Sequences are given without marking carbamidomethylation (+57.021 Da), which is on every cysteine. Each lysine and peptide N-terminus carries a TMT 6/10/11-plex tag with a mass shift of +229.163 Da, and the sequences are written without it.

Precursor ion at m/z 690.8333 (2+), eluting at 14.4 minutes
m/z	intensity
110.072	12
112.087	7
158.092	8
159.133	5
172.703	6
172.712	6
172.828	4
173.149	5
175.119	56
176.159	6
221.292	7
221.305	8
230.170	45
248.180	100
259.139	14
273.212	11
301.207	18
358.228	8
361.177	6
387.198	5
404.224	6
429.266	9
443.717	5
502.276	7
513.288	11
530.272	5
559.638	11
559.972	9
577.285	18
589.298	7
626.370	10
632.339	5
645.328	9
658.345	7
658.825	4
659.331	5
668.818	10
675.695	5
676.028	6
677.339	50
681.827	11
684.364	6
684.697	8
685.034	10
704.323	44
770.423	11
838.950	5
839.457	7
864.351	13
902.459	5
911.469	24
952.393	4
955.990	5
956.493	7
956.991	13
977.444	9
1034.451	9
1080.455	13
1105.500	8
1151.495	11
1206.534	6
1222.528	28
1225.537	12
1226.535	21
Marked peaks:
ion	m/z
y1	175.119
y4	404.224
y6	677.339
y8	952.393
y10	1080.455
b1	301.207
b2	358.228
b3	429.266
b4	589.298
b5	704.323
b6	864.351
b7	977.444
b8	1034.451
b9	1105.500
b10	1206.534
y1-NH3	158.092
y2-NH3	259.139
y4-NH3	387.198
y6-H2O	659.331
a1	273.212
parent-H2O++	681.827
R-NH3 immonium	112.087
cleaved tag	230.170
Possible sequences:
1) AGACDCLGATR - very high
Mods: only the fixed ones
Formula: C51[13C]4H94N17[15N]O19S2
Calculated monoisotopic mass: 1379.6489 Da
Mass error: +2.3 ppm
Intensity explained: 44%
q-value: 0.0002
Source protein: DNA polymerase III subunit alpha (dnaE, A0A6M4XA19)
Position in protein: 874-884
Measured neutral mass: 1379.652 Da
Residues the ladder does not order: none

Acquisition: Species of origin: Oceanidesulfovibrio marinus. Recorded for this sample: run type: fraction series; strain: CS1; material: cells. Digest: trypsin. Acquisition: HCD on Q Exactive Plus.